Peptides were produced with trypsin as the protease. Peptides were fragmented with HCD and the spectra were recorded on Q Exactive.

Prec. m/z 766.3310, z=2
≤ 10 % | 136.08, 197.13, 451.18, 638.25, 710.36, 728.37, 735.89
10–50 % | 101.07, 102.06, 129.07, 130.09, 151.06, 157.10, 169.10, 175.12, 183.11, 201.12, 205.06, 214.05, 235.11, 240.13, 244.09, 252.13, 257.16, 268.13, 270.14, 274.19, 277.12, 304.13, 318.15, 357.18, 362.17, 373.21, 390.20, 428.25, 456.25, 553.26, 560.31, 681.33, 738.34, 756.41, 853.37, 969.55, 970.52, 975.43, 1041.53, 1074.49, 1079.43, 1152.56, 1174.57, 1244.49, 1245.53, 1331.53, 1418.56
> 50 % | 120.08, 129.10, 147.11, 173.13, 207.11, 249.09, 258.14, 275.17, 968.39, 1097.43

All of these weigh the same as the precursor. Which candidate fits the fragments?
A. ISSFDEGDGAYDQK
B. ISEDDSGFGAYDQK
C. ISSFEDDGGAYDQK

Which one? C, ISSFEDDGGAYDQK.

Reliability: 0.99
What each peak is:
m/z 101.07: immonium Q
m/z 102.06: immonium E
m/z 120.08: immonium F
m/z 129.07: int GA
m/z 129.10: y1-H2O
m/z 130.09: y1-NH3
m/z 136.08: immonium Y
m/z 147.11: y1
m/z 173.13: a2
m/z 183.11: b2-H2O
m/z 201.12: b2
m/z 207.11: int SF-CO
m/z 235.11: int SF
m/z 244.09: int DQ
m/z 257.16: y2-H2O
m/z 258.14: y2-NH3
m/z 270.14: b3-H2O
m/z 275.17: y2
m/z 277.12: int FE
m/z 390.20: y3
m/z 451.18: int SSFE
m/z 553.26: y4
m/z 681.33: y6
m/z 738.34: y7
m/z 853.37: y8
m/z 968.39: y9
m/z 1079.43: y10-H2O
m/z 1097.43: y10
m/z 1244.49: y11
m/z 1331.53: y12
m/z 1418.56: y13